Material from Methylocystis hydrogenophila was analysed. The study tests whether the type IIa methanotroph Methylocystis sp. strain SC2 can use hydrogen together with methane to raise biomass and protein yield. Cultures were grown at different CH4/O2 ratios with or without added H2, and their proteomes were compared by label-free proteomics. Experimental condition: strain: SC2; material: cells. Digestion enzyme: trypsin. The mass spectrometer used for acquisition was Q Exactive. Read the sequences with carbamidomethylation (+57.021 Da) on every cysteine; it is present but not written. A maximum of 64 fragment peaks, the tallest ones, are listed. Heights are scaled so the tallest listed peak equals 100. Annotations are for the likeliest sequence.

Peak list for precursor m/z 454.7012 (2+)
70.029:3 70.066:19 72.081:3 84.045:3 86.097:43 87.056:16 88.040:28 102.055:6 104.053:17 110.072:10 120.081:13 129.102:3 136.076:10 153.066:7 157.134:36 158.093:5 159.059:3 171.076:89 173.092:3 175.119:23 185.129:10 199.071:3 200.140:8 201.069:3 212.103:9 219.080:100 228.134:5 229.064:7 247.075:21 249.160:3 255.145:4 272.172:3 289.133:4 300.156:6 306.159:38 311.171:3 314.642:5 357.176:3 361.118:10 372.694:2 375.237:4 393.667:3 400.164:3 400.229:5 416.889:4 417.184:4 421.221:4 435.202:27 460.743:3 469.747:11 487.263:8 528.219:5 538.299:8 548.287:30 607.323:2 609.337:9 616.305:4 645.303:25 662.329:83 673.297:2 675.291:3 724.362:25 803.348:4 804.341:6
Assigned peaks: 175.119 -> y(1), 306.159 -> y(2), 435.202 -> y(3), 548.287 -> y(4), 662.329 -> y(5), 247.075 -> b(2), 361.118 -> b(3), 158.093 -> y(1)-17, 289.133 -> y(2)-17, 645.303 -> y(5)-17, 229.064 -> b(2)-18, 88.040 -> a(1), 219.080 -> a(2), 200.140 -> int. NL-28, 228.134 -> int. NL, 357.176 -> int. NLE, 84.045 -> immonium E-18, 86.097 -> immonium L/I, 87.056 -> immonium N, 102.055 -> immonium E, 104.053 -> immonium M
Putative peptide: DMNLEMR
Chance of being right: 0.99
PTMs: none
Molecular formula: C35H61N11O13S2
Error: -1.5 ppm
Share of listed intensity explained: 58%
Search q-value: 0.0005
Neutral mass: 907.388 Da
Stretches of unproven order: D1-M2